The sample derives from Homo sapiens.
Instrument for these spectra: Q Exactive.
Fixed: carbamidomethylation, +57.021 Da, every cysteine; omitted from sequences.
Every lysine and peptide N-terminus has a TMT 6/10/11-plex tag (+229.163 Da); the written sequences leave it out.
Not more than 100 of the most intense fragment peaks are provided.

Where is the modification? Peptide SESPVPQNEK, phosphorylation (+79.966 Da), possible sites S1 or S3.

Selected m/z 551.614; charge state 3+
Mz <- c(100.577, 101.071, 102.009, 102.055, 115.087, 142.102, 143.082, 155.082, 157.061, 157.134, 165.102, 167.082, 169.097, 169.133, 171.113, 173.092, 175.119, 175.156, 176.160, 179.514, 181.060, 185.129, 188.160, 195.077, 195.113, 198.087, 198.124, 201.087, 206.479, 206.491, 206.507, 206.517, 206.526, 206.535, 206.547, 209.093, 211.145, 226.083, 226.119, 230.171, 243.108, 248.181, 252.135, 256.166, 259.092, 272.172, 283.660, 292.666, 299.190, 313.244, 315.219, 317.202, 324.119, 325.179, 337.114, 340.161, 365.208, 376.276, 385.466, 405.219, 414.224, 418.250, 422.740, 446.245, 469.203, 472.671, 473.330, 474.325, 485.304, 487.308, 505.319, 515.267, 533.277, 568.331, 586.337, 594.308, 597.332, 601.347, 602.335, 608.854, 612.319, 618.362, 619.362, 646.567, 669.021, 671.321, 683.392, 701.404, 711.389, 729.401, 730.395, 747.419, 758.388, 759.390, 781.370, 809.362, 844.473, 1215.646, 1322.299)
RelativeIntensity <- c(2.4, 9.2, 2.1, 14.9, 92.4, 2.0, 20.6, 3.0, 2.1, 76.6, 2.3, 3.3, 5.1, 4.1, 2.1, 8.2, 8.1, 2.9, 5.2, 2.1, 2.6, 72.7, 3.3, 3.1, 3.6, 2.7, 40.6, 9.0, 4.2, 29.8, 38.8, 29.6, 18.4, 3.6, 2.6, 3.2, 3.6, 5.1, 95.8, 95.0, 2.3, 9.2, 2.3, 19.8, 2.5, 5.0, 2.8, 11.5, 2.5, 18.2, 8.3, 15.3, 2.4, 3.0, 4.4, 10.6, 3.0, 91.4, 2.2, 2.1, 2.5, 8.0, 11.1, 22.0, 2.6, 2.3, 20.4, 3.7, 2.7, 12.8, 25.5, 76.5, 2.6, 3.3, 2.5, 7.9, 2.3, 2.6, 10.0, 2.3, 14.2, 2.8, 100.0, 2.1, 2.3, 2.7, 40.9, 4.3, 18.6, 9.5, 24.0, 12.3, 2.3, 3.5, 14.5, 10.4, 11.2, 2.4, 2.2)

ion(s): b1 at 317.202 and b2 at 446.245 | fits: S3 | does not fit: S1. The location is S3: SES(+79.97)PVPQNEK.

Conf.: 0.99
Annotated peaks: 101.07: imm(Q); 102.06: imm(E); 230.17: intact tag; 317.20: b1; 340.16: internal PQN; 365.21: y4-H2O 2+; 376.28: y1; 414.22: y5-NH3 2+; 418.25: a2; 422.74: y5 2+; 446.25: b2; 469.20: internal PQNE; 487.31: y2-H2O; 505.32: y2; 515.27: b3-H3PO4; 601.35: y3-H2O; 602.34: y3-NH3; 612.32: b4-H3PO4; 619.36: y3; 711.39: b5-H3PO4; 729.40: y4-H2O; 730.40: y4-NH3; 747.42: y4; 781.37: a5; 809.36: b5; 844.47: y5